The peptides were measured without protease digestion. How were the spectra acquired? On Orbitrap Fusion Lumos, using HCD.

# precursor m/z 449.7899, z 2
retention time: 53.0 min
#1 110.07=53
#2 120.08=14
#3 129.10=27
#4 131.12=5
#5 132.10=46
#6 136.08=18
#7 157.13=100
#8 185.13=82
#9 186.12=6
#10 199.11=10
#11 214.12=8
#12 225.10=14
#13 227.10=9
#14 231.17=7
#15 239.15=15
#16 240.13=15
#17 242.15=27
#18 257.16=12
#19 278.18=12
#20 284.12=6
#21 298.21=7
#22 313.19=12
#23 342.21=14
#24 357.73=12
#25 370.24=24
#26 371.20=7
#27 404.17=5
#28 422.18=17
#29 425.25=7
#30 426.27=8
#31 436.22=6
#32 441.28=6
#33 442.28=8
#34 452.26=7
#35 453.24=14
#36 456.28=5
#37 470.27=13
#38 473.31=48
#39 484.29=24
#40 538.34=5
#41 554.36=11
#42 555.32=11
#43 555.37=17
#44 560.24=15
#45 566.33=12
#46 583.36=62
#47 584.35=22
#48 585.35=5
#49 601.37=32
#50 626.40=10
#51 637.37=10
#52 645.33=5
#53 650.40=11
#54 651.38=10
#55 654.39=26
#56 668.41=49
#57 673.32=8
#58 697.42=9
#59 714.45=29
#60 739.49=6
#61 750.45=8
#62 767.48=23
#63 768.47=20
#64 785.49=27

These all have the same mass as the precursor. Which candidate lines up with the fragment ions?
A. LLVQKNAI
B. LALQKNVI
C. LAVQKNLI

Answer: B
Count of matched b and y ions: 3 for A, 13 for B and 7 for C.

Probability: 0.99
Ions assigned:
132.10 y1
157.13 a2
185.13 b2
186.12 internal-NV-CO
214.12 internal-NV
231.17 y2
242.15 internal-LQ
257.16 internal-QK
298.21 b3
313.19 internal-ALQ
342.21 internal-KNV
357.73 y6++
370.24 internal-LQK
371.20 internal-QKN
426.27 b4
441.28 prec-NH3++
456.28 y4-NH3
470.27 internal-QKNV
473.31 y4
484.29 internal-LQKN
554.36 b5
601.37 y5
650.40 b6-H2O
651.38 b6-NH3
668.41 b6
697.42 y6-NH3
714.45 y6
739.49 a7
750.45 b7-NH3
767.48 b7
768.47 y7-NH3
785.49 y7